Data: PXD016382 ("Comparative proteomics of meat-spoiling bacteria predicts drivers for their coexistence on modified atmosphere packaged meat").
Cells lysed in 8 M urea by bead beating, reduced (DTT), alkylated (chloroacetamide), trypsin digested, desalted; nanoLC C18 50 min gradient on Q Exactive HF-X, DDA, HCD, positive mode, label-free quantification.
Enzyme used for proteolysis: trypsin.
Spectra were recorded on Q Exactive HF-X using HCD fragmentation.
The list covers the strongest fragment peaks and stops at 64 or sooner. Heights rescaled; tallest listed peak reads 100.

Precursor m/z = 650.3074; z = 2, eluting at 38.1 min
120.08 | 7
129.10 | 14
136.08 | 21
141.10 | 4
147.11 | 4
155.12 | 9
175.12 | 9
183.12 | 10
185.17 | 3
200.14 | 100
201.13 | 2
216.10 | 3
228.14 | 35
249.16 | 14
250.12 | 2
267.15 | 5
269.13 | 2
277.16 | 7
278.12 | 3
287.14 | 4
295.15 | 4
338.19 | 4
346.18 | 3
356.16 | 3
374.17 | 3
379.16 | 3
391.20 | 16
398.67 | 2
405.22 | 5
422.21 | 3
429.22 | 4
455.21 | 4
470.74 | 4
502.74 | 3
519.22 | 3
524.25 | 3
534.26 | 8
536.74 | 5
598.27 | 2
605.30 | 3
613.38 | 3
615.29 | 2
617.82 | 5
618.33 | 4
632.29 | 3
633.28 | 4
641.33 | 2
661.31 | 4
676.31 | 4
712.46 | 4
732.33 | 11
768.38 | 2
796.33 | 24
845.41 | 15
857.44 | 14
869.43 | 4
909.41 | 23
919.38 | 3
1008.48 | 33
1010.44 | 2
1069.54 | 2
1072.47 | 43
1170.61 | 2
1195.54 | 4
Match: NIYLM[+15.9949]DETER (98%)
Modified residues: oxidation on M5; Formula: C54H86N14O21S; Calculated monoisotopic mass: 1298.5813 Da; Mass error: +14.6 ppm; Share of listed intensity explained: 68%; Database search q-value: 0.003; Measured neutral mass: 1298.600 Da
Peak identities:
136.08 imm(Y)
175.12 y1
200.14 a2
228.14 b2
249.16 IY-CO internal
277.16 IY internal
287.14 y2-NH3
374.17 b3-NH3
391.20 b3
398.67 y6++
405.22 y3
455.21 y7++
534.26 y4
536.74 y8++
732.33 y6-CH4SO
796.33 y6
845.41 y7-CH4SO
909.41 y7
1008.48 y8-CH4SO
1072.47 y8